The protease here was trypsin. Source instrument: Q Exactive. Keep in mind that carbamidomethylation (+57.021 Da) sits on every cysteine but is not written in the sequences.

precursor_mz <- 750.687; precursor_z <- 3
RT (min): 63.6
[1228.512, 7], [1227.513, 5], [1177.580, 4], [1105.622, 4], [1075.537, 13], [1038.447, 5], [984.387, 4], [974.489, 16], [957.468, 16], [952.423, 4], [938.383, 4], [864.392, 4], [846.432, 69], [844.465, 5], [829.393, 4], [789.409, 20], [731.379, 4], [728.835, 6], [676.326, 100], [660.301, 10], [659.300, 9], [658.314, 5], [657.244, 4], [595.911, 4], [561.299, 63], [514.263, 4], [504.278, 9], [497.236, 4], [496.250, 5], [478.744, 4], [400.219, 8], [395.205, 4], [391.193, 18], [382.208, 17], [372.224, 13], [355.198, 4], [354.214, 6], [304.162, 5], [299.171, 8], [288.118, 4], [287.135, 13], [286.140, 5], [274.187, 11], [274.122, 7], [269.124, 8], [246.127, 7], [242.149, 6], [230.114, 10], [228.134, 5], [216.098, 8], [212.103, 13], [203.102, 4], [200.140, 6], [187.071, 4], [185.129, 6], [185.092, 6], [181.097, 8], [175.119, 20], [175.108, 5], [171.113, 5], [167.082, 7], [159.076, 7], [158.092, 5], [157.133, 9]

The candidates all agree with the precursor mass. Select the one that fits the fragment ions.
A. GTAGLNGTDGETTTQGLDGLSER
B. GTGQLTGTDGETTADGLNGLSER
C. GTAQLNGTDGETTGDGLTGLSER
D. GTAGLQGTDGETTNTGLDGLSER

Candidate A, GTAGLNGTDGETTTQGLDGLSER. Matched ions (b and y): 16 for A, 7 for B, 7 for C and 13 for D.

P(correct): 0.99
Marked peaks: 175.119 = y(1), 304.162 = y(2), 391.193 = y(3), 504.278 = y(4), 561.299 = y(5), 676.326 = y(6), 789.409 = y(7), 395.205 = y(7)^2, 846.432 = y(8), 974.489 = y(9), 1075.537 = y(10), 159.076 = b(2), 230.114 = b(3), 287.135 = b(4), 400.219 = b(5), 514.263 = b(6), 158.092 = y(1)-NH3, 658.314 = y(6)-H2O, 659.300 = y(6)-NH3, 957.468 = y(9)-NH3, 478.744 = y(9)-H2O^2, 212.103 = b(3)-H2O, 269.124 = b(4)-H2O, 382.208 = b(5)-H2O, 496.250 = b(6)-H2O, 497.236 = b(6)-NH3, 372.224 = a(5), 171.113 = internal GL, 175.108 = internal TT-CO, 185.092 = internal TT-H2O, 187.071 = internal GE, 200.140 = internal LN-CO, 203.102 = internal TT, 228.134 = internal LN, 242.149 = internal AGL, 286.140 = internal GLD, 288.118 = internal GET, 299.171 = internal QGL